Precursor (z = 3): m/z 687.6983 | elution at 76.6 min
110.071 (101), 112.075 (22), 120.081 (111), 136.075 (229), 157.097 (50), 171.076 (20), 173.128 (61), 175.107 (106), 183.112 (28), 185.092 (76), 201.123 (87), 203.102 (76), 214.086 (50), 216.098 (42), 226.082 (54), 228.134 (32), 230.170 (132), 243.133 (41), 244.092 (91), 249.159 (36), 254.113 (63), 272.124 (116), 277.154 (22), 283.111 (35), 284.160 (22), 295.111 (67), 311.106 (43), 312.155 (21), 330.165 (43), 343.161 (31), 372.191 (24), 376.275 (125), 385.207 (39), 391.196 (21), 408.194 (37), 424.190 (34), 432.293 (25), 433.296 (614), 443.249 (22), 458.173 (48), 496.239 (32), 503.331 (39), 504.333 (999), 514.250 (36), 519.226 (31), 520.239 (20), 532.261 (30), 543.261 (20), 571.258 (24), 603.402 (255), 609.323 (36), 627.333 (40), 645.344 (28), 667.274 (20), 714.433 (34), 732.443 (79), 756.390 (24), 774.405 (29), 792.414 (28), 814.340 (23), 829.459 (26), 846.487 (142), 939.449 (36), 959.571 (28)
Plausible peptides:
  TTSLELFM(ox)YLNEVAGK(tmt) - confident
Modifications: oxidation on M8 and a TMT 6/10/11-plex tag on K16 | Precursor error: +1.4 ppm | Matched intensity: 88% | Cleavages seen: 12 of 15 | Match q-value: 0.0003 | Protein's organism: Mus musculus | Measured neutral mass: 2060.073 Da
Annotation:
m/z 120.081: imm. F
m/z 136.075: imm. Y
m/z 173.128: SL-CO internal
m/z 175.107: a2
m/z 183.112: SL-H2O internal
m/z 185.092: b2-H2O
m/z 201.123: SL internal
m/z 203.102: b2
m/z 216.098: NE-CO internal
m/z 226.082: NE-H2O internal
m/z 228.134: LN internal
m/z 230.170: intact tag
m/z 243.133: LE internal
m/z 244.092: NE internal
m/z 249.159: YL-CO internal
m/z 272.124: b3-H2O
m/z 277.154: YL internal
m/z 283.111: M(ox)Y-CO internal
m/z 295.111: FM(ox) internal
m/z 311.106: M(ox)Y internal
m/z 312.155: SLE-H2O internal
m/z 330.165: SLE internal
m/z 343.161: NEV internal
m/z 376.275: y1
m/z 385.207: b4-H2O
m/z 391.196: YLN internal
m/z 408.194: LFM(ox) internal
m/z 424.190: M(ox)YL internal
m/z 433.296: y2
m/z 443.249: SLEL internal
m/z 458.173: FM(ox)Y internal
m/z 504.333: y3
m/z 514.250: b5-H2O
m/z 520.239: YLNE internal
m/z 532.261: b5
m/z 571.258: LFM(ox)Y internal
m/z 603.402: y4
m/z 627.333: b6-H2O
m/z 645.344: b6
m/z 714.433: y5-H2O
m/z 732.443: y5
m/z 774.405: b7-H2O
m/z 792.414: b7
m/z 829.459: y6-NH3
m/z 846.487: y6
m/z 939.449: b8
m/z 959.571: y7

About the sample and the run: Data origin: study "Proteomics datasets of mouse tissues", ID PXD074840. This one is from Mus musculus. The sample: strain: C57BL/6N; sex: male and female mixed in TMT set. For digestion, trypsin was used. Spectra from Orbitrap Exploris 240, fragmentation method HCD.